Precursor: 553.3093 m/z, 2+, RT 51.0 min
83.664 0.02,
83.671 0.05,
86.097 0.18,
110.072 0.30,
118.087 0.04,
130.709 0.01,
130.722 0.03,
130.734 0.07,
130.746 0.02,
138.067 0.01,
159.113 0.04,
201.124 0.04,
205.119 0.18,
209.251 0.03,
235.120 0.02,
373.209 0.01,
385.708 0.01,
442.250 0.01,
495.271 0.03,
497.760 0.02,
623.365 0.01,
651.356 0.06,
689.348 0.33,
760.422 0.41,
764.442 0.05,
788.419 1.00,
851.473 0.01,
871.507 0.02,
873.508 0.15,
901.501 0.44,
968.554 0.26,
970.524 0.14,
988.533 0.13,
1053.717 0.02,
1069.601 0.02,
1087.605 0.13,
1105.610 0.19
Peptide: HPRSPNVLSV
Match confidence: confident
Modifications: none; Elemental formula: C48H80N16O14; Precursor mass error: +0.1 ppm; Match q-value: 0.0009; From protein: Hypoxia-inducible factor 1-alpha (HIF1A, Q16665); Protein positions: 684-693; Protein's organism: Homo sapiens; Observed mass: 1104.604 Da; Order not shown by the fragments: R3-N6
Fragment matches:
86.097  L/I immonium
110.072  H immonium
118.087  y1
201.124  internal LS
205.119  y2
235.120  b2
373.209  b3-H2O
385.708  b7-H2O²⁺
442.250  b8-H2O²⁺
651.356  internal PRSPNV
689.348  b6
760.422  a7
788.419  b7
871.507  y8
873.508  a8
901.501  b8
968.554  y9
970.524  b9-H2O
988.533  b9
1105.610  p

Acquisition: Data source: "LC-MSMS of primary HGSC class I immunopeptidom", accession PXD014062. Sample species: Homo sapiens. Conditions of this sample: material: ovarian tumor tissue; clinical group: high-grade serous ovarian carcinoma; extract: MHC class I immunoprecipitated peptides (W6/32). Data were acquired on peptides that had not been treated with a protease. Analysis was carried out on Q Exactive HF.